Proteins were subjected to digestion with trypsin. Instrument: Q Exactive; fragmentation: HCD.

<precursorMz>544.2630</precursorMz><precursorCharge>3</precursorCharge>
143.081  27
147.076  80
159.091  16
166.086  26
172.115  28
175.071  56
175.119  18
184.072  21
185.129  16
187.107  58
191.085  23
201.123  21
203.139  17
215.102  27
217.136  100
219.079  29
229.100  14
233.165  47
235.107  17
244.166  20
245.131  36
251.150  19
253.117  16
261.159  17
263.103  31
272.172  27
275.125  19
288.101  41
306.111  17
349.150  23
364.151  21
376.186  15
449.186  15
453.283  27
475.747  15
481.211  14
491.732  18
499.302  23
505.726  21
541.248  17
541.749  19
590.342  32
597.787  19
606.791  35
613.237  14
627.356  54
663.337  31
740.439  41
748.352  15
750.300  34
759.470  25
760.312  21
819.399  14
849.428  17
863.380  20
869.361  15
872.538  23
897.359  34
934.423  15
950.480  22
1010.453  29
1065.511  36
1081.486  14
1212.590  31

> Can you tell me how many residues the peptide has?
Length: 14 residues.

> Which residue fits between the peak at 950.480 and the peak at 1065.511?
The distance between the peaks is 115.031, which fits the residue mass of aspartate (D), 115.027.

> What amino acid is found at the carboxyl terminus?
L/I (leucine or isoleucine).

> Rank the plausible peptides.
SSMLFDTMQHHLAL
Reliability: firm

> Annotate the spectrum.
[(147.076, "a2"), (175.071, "b2"), (185.129, "y2-H2O"), (203.139, "y2"), (288.101, "b3-H2O"), (306.111, "b3"), (364.151, "internal FDT"), (376.186, "internal LFD"), (453.283, "y4"), (475.747, "y8++"), (590.342, "y5"), (597.787, "y10-H2O++"), (606.791, "y10++"), (663.337, "y11++"), (849.428, "y7"), (950.480, "y8"), (1065.511, "y9"), (1212.590, "y10")]

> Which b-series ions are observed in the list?
b2 and b3.

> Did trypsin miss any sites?
No missed cleavages.

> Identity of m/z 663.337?
It is y11++ at m/z 663.337: the last 11 residues (LFDTMQHHLAL), charge 2+.

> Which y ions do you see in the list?
y2, y4, y5, y7, y8, y9, y10 and y11.